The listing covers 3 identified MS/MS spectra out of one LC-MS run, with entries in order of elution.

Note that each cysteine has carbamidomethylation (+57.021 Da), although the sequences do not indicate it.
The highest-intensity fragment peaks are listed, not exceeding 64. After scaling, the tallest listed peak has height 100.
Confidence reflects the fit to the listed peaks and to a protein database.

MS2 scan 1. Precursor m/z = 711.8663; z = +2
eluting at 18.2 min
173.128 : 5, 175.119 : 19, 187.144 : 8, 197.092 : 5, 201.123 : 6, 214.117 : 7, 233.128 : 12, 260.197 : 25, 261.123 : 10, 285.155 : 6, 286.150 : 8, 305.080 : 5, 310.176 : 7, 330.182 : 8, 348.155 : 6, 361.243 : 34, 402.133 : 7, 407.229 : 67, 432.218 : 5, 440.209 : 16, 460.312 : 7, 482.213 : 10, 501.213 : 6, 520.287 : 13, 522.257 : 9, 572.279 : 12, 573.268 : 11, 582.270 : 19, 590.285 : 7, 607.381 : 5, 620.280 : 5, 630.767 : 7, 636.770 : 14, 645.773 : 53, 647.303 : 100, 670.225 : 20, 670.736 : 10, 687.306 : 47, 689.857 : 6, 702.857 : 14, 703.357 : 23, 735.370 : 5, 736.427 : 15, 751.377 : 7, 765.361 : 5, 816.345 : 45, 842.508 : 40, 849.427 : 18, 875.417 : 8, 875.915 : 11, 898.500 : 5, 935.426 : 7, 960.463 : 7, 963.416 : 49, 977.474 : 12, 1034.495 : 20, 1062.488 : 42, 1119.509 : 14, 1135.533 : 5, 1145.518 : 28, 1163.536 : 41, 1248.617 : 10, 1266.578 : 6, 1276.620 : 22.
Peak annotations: {"y2 +IK": 260.197, "y3 +T": 361.243, "y4 +V": 460.312, "y5 +F": 607.381, "y6 +E": 736.427, "b5": 572.279, "b6 +N(deam)": 687.306, "b7 +E": 816.345, "b8 +F": 963.416, "b8^2": 482.213, "b9 +V": 1062.488, "b10 +T": 1163.536, "b10^2": 582.270, "b11 +I": 1276.620, "y9-NH3": 1034.495, "y11-H2O": 1248.617, "b10-H2O": 1145.518, "b10-H2O^2": 573.268, "a8": 935.426, "a10": 1135.533, "precursor-H2O^2": 702.857, "precursor-NH3^2": 703.357, "internal-VT-CO": 173.128, "internal-VT": 201.123}
Top hit: RTNAEN(deam)EFVTIK
How sure: 95%
Mass error: +2.1 ppm

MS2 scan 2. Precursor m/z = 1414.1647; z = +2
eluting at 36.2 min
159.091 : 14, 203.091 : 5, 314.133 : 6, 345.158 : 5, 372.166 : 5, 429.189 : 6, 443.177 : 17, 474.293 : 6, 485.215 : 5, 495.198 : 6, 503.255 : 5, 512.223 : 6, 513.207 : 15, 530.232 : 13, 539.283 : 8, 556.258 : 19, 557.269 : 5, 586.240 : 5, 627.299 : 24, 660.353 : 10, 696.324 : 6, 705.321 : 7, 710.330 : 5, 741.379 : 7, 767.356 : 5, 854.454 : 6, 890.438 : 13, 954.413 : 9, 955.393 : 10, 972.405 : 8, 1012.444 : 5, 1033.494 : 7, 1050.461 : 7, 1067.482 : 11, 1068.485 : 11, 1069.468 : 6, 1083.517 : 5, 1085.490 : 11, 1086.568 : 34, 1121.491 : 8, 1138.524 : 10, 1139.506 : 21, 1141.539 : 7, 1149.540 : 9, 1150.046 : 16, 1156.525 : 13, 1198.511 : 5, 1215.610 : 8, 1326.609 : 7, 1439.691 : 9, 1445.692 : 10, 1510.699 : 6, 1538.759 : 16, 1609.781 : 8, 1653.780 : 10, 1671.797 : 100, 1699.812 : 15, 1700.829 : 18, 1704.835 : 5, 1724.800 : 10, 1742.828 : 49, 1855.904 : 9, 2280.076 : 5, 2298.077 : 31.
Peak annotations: {"y4": 474.293, "y6 +GE": 660.353, "y8 +TE": 890.438, "y10 +PV": 1086.568, "y11 +E": 1215.610, "y13 +TE": 1445.692, "y15 +PE": 1671.797, "y16 +A": 1742.828, "y17 +I": 1855.904, "y21": 2298.077, "y21^2": 1149.540, "b3 +ANW": 372.166, "b4 +G": 429.189, "b5 +T": 530.232, "b6 +P": 627.299, "b9 +TDE": 972.405, "b10 +I": 1085.490, "b11 +A": 1156.525, "y15-H2O": 1653.780, "y16-H2O": 1724.800, "y21-H2O": 2280.076, "b5-H2O": 512.223, "b5-NH3": 513.207, "b7-H2O": 710.330, "b9-NH3": 955.393, "b10-H2O": 1067.482, "b11-H2O": 1138.524, "b11-NH3": 1139.506, "internal-PTD": 314.133, "internal-WGT": 345.158, "internal-PTDE": 443.177, "internal-PTDEI": 556.258, "W immonium": 159.091, "b10-H2O 13C": 1068.485, "y21^2 13C": 1150.046}
Top hit: ANWGTPTDEIAPETEEPVTEGEKIVD
How sure: 99%
Mass error: +2.3 ppm | Termini: one end was not made by the enzyme

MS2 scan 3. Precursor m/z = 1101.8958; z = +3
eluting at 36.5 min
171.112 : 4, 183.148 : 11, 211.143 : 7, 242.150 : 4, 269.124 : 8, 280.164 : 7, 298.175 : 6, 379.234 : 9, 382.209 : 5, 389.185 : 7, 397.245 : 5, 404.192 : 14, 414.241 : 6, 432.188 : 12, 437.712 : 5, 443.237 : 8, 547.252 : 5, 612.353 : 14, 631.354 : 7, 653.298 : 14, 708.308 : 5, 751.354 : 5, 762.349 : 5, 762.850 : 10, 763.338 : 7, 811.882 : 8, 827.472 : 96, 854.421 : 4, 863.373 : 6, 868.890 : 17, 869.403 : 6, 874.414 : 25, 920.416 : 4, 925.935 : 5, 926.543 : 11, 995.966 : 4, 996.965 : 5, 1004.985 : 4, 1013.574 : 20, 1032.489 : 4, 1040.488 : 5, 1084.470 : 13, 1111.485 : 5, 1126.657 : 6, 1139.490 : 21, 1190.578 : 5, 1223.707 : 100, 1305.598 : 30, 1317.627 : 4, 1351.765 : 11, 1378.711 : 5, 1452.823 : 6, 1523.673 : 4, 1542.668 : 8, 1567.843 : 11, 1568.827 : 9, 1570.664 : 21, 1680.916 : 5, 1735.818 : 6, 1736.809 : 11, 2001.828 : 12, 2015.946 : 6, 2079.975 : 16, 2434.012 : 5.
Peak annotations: {"y7": 631.354, "y9 +PV": 827.472, "y9^2": 414.241, "y10 +V": 926.543, "y11 +S": 1013.574, "y12 +I": 1126.657, "y13 +P": 1223.707, "y13^2": 612.353, "y15 +GA": 1351.765, "y16 +T": 1452.823, "y17 +D": 1567.843, "y18 +I": 1680.916, "b2 +AV": 171.112, "b3 +A": 242.150, "b4 +M(ox)": 389.185, "b6 +SA": 547.252, "internal-PI-CO": 183.148, "internal-PI": 211.143, "internal-PIS-H2O": 280.164, "internal-PIS": 298.175, "internal-PVGGA": 382.209, "internal-PISV": 397.245}
Top hit: AVAM(ox)SATEGLTRGMEVIDTGAPISVPVGGATLGR as its M+3 isotope
How sure: 90%

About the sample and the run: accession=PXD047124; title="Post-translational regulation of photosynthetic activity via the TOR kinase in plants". Source organism: Nicotiana benthamiana. The digest was prepared with trypsin. Acquisition: HCD on Q Exactive.